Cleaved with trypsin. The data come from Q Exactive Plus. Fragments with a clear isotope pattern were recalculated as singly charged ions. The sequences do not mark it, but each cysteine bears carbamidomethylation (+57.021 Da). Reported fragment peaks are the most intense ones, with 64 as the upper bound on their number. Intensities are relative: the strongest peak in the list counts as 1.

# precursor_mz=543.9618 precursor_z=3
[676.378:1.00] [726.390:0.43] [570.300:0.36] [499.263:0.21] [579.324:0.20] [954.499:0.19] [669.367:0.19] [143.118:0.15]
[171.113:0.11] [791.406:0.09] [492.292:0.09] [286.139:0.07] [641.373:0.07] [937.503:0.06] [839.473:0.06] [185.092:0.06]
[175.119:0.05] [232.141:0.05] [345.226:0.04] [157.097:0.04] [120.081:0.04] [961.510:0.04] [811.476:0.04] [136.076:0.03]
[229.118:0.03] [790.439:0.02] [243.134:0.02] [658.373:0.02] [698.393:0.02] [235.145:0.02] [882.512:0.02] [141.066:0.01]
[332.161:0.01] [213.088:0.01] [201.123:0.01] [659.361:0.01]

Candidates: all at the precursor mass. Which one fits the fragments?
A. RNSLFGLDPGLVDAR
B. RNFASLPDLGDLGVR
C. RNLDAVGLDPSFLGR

C fits best. The b and y ion matches total 1 for A, 1 for B and 14 for C.

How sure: firm
Interpreted peaks:
ion	m/z
immonium F	120.08
internal AV-CO	143.12
internal VG	157.10
internal AV	171.11
y(1)	175.12
internal PS	185.09
internal LD-CO	201.12
internal DP	213.09
internal LD	229.12
y(2)	232.14
internal DAV	286.14
internal PSF	332.16
y(3)	345.23
y(4)	492.29
b(4)	499.26
b(5)	570.30
y(5)	579.32
a(6)	641.37
y(6)-H2O	658.37
b(6)	669.37
y(6)	676.38
a(7)	698.39
b(7)	726.39
y(7)	791.41
a(8)	811.48
b(8)	839.47
b(9)	954.50
y(9)	961.51